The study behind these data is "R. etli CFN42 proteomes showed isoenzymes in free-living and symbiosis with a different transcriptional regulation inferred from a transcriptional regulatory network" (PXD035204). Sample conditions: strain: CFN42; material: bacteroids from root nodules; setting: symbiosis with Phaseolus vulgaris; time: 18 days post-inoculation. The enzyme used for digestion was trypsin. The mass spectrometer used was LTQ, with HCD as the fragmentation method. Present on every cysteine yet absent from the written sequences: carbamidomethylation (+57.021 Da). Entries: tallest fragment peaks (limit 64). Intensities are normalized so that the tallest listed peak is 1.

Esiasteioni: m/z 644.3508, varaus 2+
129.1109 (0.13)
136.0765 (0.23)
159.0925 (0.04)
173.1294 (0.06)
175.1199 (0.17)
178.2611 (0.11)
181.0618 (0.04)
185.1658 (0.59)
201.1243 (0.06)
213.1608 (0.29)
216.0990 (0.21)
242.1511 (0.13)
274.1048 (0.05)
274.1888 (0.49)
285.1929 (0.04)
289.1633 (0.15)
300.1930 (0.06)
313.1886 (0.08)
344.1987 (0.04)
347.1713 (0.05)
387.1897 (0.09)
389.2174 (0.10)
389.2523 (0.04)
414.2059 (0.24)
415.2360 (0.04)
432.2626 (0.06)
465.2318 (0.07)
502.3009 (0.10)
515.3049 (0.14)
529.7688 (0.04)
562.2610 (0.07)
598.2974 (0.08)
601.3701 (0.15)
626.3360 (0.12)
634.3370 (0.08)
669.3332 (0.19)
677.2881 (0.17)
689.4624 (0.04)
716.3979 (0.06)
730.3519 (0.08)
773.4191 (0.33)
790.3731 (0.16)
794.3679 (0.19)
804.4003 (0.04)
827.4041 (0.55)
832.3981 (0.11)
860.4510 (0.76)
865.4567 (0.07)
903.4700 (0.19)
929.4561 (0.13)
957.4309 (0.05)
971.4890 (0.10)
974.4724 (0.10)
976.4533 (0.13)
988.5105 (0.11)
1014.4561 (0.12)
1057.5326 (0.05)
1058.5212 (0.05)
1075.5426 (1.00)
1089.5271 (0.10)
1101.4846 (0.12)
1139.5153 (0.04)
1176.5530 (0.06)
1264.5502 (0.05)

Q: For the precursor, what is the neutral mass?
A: By the relation M = (m/z − 1.00728) × 2, M is 1286.687 Da.

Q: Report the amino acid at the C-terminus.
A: Arginine, symbol R.

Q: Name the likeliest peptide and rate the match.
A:
- LVSQSGDVIDVR (almost certain)

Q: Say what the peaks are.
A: 175.1199 [y1], 185.1658 [a2], 213.1608 [b2], 216.0990 [internal-SQ], 274.1888 [y2], 300.1930 [b3], 389.2174 [y3], 502.3009 [y4], 601.3701 [y5], 716.3979 [y6], 773.4191 [y7], 860.4510 [y8], 971.4890 [y9-NH3], 988.5105 [y9], 1057.5326 [y10-H2O], 1058.5212 [y10-NH3], 1075.5426 [y10]

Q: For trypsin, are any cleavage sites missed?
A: No missed cleavages.

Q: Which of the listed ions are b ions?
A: b2 and b3.

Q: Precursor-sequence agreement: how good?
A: The calculated value is m/z 644.3488, and the resulting error is +3.1 ppm.